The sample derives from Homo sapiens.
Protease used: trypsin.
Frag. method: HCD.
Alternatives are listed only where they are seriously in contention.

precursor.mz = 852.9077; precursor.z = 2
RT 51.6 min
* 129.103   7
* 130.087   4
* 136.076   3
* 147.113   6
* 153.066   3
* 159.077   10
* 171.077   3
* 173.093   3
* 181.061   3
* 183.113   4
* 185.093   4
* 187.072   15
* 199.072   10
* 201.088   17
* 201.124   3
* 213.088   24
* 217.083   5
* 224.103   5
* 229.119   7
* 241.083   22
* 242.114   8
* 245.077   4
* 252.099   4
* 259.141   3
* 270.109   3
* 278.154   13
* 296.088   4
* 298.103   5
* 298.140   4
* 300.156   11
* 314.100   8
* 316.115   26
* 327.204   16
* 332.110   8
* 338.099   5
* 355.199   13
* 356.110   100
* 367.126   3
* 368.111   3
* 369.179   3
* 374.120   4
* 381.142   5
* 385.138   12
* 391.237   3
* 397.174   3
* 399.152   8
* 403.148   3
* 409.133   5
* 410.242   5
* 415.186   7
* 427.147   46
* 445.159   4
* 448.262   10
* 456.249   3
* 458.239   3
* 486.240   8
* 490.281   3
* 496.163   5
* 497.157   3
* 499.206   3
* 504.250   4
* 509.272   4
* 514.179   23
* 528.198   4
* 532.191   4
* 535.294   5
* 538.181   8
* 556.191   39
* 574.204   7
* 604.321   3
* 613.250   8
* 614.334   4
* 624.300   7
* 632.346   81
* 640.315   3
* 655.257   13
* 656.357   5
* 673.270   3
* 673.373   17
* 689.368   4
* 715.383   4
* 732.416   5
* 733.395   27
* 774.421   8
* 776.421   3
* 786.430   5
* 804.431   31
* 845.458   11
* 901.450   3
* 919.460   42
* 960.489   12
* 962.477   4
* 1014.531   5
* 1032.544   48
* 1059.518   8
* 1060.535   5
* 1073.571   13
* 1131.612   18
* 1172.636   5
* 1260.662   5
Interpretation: [Acetyl]-SEDAEVLDATPSGIMK
Assignment confidence: very high, 99%
Other contenders: nothing close
Chemical formula: C71H117N17O29S; Source protein: WD repeat-containing protein 44 (WDR44, Q5JSH3); Protein positions: 871-886; Protein's organism: Homo sapiens; Measured neutral mass: 1703.801 Da
Explained peaks: y1-H2O = 129.103 | y1-NH3 = 130.087 | y1 = 147.113 | internal-DA-CO = 159.077 | internal-AT = 173.093 | internal-PS = 185.093 | internal-DA = 187.072 | internal-AE = 201.088 | internal-EV-CO = 201.124 | internal-ED-CO = 217.083 | internal-PSG-H2O = 224.103 | internal-EV = 229.119 | b2-H2O = 241.083 | internal-PSG = 242.114 | internal-ED = 245.077 | y2 = 278.154 | internal-EDA-H2O = 298.103 | internal-AEV = 300.156 | internal-EDA = 316.115 | internal-PSGI = 355.199 | b3-H2O = 356.110 | b3 = 374.120 | y3 = 391.237 | internal-DAEV = 415.186 | b4-H2O = 427.147 | b4 = 445.159 | y4 = 448.262 | internal-PSGIM = 486.240 | y5 = 535.294 | b5-H2O = 556.191 | b5 = 574.204 | y6-H2O = 614.334 | y6 = 632.346 | b6-H2O = 655.257 | b6 = 673.270 | y7-H2O = 715.383 | y7 = 733.395 | y8 = 804.431 | y9-H2O = 901.450 | y9 = 919.460 | y10-H2O = 1014.531 | y10 = 1032.544 | y11 = 1131.612 | y12 = 1260.662